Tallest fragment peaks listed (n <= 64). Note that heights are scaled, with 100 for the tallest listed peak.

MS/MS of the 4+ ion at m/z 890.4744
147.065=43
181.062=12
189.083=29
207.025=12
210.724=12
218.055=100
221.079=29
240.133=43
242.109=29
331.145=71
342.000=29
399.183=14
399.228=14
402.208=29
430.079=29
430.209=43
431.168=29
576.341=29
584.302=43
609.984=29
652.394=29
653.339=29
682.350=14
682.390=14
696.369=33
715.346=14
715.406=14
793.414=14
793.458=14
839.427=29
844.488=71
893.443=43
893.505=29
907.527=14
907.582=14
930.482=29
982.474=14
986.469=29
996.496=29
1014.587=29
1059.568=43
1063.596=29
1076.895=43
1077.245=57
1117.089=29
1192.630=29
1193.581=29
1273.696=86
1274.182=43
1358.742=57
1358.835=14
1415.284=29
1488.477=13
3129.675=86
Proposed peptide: GC(cam)IVGQDLAVLSLSIVKQGEADIEGLTDTTTAKR
ID confidence: high, 90%
Elemental formula: C151H260N42O54S | Calculated monoisotopic mass: 3557.8611 Da | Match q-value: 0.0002 | Measured neutral mass: 3557.868 Da
What each peak is: 218.06 b(2), 331.15 b(3), 399.23 DLAV internal, 430.21 b(4), 576.34 y(5), 839.43 y(16)++, 996.50 b(10)-NH3, 1076.90 y(31)+++, 1117.09 y(21)++, 1192.63 y(11), 1273.70 y(24)++, 1358.74 y(26)++, 1415.28 y(27)++, 3129.68 y(30)

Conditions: Protease used: trypsin. Instrument | TripleTOF 6600+.